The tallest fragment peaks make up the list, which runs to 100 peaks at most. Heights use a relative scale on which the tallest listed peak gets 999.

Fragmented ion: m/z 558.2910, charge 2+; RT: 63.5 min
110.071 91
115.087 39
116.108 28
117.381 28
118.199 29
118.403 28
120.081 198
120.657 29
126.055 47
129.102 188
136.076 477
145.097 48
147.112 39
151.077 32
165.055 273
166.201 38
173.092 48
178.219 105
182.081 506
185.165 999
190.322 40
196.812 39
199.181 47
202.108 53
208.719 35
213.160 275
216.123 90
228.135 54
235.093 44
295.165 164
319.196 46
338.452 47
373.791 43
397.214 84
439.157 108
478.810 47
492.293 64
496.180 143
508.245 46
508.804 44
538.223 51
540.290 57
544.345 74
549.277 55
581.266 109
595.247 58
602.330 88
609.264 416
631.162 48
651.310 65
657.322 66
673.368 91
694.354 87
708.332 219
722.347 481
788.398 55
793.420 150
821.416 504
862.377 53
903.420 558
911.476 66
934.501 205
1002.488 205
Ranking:
1. LVDDAHGLLY (99%)
Calculated monoisotopic mass: 1114.5659 Da
Error: +1.4 ppm
Explained intensity: 56%
Bond coverage: 9 of 9
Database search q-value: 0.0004
Source protein: Carbohydrate sulfotransferase 13 (CHST13, Q8NET6)
Position in protein: 100-109
Organism: Homo sapiens
Observed mass: 1114.567 Da
Order taken from the database: none
What each peak is: 185.17 (a2), 903.42 (y8), 182.08 (y1), 821.42 (b8), 136.08 (imm. Y), 213.16 (b2), 708.33 (b7), 1002.49 (y9), 934.50 (b9), 295.17 (y2), 793.42 (a8), 439.16 (int(DDAH)), 673.37 (y6), 110.07 (imm. H), 602.33 (y5), 651.31 (b6), 788.40 (y7)

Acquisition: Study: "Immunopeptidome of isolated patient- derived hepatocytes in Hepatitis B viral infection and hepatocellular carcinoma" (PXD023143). The sample was obtained from Homo sapiens. Recorded for this sample: extract: HLA-I bound peptides (immunoprecipitation). Data were acquired on peptides that had not been treated with a protease. Measured on Orbitrap Fusion Lumos (HCD).